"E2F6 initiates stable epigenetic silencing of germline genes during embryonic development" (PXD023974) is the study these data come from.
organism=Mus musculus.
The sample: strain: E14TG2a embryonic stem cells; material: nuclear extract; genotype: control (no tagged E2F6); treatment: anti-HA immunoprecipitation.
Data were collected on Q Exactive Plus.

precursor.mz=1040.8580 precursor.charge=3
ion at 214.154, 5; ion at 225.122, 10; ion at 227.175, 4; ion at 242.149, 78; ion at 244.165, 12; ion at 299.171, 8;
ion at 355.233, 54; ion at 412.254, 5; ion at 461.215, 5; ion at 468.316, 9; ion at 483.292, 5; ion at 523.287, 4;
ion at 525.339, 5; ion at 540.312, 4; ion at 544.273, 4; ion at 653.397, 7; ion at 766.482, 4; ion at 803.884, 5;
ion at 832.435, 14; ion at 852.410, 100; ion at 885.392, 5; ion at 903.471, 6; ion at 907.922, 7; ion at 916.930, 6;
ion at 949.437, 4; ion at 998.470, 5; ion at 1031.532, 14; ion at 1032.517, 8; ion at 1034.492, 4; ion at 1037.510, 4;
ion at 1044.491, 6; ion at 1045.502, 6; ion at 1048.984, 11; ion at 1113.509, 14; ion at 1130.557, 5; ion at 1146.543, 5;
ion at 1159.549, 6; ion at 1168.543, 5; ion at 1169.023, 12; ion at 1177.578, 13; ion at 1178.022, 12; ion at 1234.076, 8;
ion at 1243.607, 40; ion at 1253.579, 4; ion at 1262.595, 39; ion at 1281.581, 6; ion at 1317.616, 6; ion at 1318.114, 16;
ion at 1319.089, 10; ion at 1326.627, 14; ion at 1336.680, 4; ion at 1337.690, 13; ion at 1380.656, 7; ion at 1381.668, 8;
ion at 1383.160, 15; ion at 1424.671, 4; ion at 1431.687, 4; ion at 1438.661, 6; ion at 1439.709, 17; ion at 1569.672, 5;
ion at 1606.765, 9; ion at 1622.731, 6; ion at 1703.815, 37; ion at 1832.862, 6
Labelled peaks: none made
Sequences that fit: no peptide assigned